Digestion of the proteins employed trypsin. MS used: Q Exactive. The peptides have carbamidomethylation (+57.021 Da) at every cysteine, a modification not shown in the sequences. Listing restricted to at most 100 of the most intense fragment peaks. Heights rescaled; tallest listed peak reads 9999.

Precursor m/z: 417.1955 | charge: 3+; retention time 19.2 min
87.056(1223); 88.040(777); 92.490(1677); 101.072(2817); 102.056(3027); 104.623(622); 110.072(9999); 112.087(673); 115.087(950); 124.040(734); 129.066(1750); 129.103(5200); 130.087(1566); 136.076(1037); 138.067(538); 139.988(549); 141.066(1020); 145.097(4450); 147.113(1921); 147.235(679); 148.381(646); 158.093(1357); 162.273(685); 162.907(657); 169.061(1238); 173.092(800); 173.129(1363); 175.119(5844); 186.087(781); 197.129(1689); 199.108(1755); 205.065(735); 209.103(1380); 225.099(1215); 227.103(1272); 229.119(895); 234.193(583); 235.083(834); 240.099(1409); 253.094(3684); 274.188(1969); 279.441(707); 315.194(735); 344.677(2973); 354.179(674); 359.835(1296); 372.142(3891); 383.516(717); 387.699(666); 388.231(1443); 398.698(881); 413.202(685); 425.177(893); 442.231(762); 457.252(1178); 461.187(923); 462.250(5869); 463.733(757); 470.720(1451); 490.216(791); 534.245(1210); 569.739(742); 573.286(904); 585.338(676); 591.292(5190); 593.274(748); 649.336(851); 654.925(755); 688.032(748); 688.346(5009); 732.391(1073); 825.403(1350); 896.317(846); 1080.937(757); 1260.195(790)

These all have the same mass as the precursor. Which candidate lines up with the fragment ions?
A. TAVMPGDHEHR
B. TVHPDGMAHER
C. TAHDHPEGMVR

C
Number of matched b and y ions: 2 for A, 1 for B and 11 for C.

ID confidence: 0.99
Explained peaks: 110.072 is H immonium, 462.250 is y4, 175.119 is y1, 591.292 is y5, 688.346 is y6, 145.097 is a2, 253.094 is HD internal, 102.056 is E immonium, 344.677 is y6++, 274.188 is y2, 199.108 is PE-CO internal, 470.720 is y8++, 209.103 is AH internal, 158.093 is y1-NH3, 825.403 is y7, 359.835 is y9+++, 227.103 is PE internal, 225.099 is HD-CO internal, 461.187 is AHDH internal, 573.286 is y5-H2O, 425.177 is b4, 173.092 is b2, 88.040 is D immonium, 383.516 is y10+++, 413.202 is y7++, 112.087 is R-NH3 immonium